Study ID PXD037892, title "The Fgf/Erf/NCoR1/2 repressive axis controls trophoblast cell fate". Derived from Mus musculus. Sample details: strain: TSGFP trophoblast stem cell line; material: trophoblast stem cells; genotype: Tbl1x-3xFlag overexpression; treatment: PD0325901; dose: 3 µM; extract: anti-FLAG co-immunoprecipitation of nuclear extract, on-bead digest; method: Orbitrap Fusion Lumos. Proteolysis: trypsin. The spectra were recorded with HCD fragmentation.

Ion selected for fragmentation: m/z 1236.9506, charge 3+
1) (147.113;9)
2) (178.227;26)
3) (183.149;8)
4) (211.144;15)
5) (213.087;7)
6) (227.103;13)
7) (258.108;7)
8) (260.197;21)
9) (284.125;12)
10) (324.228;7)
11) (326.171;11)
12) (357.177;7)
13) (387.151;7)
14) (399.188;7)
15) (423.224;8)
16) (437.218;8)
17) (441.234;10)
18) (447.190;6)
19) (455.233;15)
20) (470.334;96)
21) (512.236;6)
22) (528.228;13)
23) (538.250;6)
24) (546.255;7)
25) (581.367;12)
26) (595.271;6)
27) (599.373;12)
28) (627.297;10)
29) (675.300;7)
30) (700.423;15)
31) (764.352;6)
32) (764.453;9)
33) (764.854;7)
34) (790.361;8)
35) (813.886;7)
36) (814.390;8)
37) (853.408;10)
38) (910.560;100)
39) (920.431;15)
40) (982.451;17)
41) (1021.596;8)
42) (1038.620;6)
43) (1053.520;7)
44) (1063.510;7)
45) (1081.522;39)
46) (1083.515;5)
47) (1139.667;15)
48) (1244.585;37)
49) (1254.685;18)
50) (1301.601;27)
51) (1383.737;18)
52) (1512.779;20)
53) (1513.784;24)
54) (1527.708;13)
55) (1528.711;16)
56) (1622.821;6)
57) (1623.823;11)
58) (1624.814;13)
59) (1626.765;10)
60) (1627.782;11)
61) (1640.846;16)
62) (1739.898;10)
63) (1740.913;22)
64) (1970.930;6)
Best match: KYYPTAEEVYGPEVETIVQEEDTQPLTEPIIK (prob. 0.99)
Modified residues: none | Formula: C168H258N36O58 | Calculated monoisotopic mass: 3707.8346 Da | Precursor error: -1.2 ppm | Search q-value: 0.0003 | Organism: Mus musculus
Peak labels:
910.560  y8
470.334  y4
1081.522  b9
1244.585  b10
1301.601  b11
1513.784  y13 isotope
260.197  y2
1512.779  y13
1254.685  y11
1383.737  y12
982.451  b8
1640.846  y14
1528.711  b13 isotope
211.144  PL internal
700.423  y6
1139.667  y10
455.233  b3
528.228  PTAEE internal
1527.708  b13
1624.814  y14-NH3 isotope
227.103  PE internal
599.373  y5
284.125  GPE internal
581.367  y5-H2O
1623.823  y14-NH3
326.171  PEV internal
627.297  PTAEEV internal
853.408  b7
1626.765  b14
1739.898  y15
441.234  PLTE internal
147.113  y1
814.390  b14²⁺ isotope
437.218  b3-H2O
1021.596  y9-NH3
183.149  PL-CO internal
1063.510  b9-H2O
399.188  PTAE internal
813.886  b14²⁺
764.854  b13²⁺ isotope
258.108  QE internal
357.177  VQE internal
1053.520  a9
324.228  PII internal
387.151  QEE internal
764.352  b13²⁺
1038.620  y9
1622.821  y14-H2O
447.190  YGPE internal